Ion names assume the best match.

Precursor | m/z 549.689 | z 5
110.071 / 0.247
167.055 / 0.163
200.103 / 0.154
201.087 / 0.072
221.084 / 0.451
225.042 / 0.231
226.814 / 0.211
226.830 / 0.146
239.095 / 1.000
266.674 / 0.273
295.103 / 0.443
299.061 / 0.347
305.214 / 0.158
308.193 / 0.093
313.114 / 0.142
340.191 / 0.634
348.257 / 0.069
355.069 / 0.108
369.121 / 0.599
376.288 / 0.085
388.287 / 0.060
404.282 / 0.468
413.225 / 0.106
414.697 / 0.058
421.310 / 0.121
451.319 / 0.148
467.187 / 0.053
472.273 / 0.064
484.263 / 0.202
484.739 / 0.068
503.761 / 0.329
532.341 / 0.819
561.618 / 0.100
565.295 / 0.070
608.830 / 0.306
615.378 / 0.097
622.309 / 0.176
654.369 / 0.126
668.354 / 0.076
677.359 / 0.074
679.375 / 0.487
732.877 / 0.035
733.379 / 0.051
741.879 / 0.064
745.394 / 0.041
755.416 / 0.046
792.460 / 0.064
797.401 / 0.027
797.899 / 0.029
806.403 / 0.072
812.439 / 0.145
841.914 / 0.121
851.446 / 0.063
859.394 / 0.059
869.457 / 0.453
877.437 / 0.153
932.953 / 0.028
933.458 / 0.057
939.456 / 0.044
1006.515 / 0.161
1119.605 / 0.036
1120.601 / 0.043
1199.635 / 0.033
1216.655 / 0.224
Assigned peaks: 413.225 = y3 +HTR, 484.263 = y4 +A, 654.369 = y6 +GI, 755.416 = y7 +T, 812.439 = y8 +G, 869.457 = y9 +G, 1006.515 = y10 +H, 503.761 = y10^2+, 1119.605 = y11 +L, 1216.655 = y12 +P, 608.830 = y12^2+, 677.359 = y13^2+ +H, 741.879 = y14^2+ +E, 806.403 = y15^2+ +E, 841.914 = y16^2+ +A, 561.618 = y16^3+, 877.437 = y17^2+ +A, 404.282 = b1 +(+304.21)-V, 532.341 = b2 +Q, 679.375 = b3 +M(+15.99), 792.460 = b4 +L, 851.446 = y9-H2O, 1199.635 = y12-NH3, 668.354 = y13-H2O^2+, 732.877 = y14-H2O^2+, 797.401 = y15-H2O^2+, 932.953 = y18-NH3^2+, 615.378 = b3-CH4SO, 376.288 = a1, 200.103 = int AQ, 201.087 = int AE, 467.187 = int AEEH, 110.071 = imm. H, 305.214 = cleaved tag, 733.379 = y14-H2O^2+ M+1, 797.899 = y15-H2O^2+ M+1, 933.458 = y18-NH3^2+ M+1, 1120.601 = y11 M+1
Match: (+304.21)-VQM(+15.99)LAQAAEEHPLHGGTGIAHTR
How sure: 0.99
Modifications: a TMTpro tag on the N-terminus and oxidation on M3 | Formula: C111[13C]7H191N35[15N]2O36S | Bonds covered: 18 of 22 | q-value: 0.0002 | Precursor neutral mass: 2743.409 Da | Residues the ladder does not order: A5-Q6, G18-I19, H21-R23

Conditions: The digest was prepared with trypsin. MS used: Orbitrap Fusion Lumos.